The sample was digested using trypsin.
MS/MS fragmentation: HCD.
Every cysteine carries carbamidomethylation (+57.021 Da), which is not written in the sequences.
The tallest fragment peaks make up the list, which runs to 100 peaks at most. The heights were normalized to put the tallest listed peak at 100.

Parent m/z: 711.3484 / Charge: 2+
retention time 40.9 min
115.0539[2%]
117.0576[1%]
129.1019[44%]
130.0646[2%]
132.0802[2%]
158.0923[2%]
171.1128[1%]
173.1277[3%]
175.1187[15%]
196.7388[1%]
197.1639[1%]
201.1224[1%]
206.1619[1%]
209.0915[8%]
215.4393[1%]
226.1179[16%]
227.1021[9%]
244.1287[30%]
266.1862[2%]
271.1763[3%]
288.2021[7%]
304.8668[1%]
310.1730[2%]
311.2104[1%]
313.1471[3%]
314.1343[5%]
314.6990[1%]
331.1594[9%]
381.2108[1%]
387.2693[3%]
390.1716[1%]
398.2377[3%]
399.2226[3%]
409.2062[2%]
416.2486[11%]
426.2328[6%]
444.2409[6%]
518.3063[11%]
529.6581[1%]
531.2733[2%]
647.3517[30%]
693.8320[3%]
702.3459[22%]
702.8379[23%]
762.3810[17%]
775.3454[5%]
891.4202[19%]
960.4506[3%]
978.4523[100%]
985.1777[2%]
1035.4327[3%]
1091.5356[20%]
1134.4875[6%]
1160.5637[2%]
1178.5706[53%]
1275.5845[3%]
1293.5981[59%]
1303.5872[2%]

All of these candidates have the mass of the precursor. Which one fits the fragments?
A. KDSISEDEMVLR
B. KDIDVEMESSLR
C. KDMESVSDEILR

Result: A, KDSISEDEMVLR. Totals of matched b and y ions: 18 for A, 7 for B and 6 for C.

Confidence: very strong
Identified fragments:
978.4523 → y8
1293.5981 → y11
1178.5706 → y10
244.1287 → b2
647.3517 → y5
702.8379 → precursor-NH3++
702.3459 → precursor-H2O++
1091.5356 → y9
891.4202 → y7
762.3810 → y6
226.1179 → b2-H2O
175.1187 → y1
416.2486 → a4
518.3063 → y4
227.1021 → b2-NH3
331.1594 → b3
288.2021 → y2
426.2328 → b4-H2O
444.2409 → b4
1134.4875 → b10
775.3454 → b7
314.1343 → b3-NH3
313.1471 → b3-H2O
173.1277 → internal SI-CO
387.2693 → y3
1035.4327 → b9
271.1763 → y2-NH3
1275.5845 → y11-H2O
960.4506 → y8-H2O
1160.5637 → y10-H2O
531.2733 → b5
158.0923 → y1-NH3
201.1224 → internal SI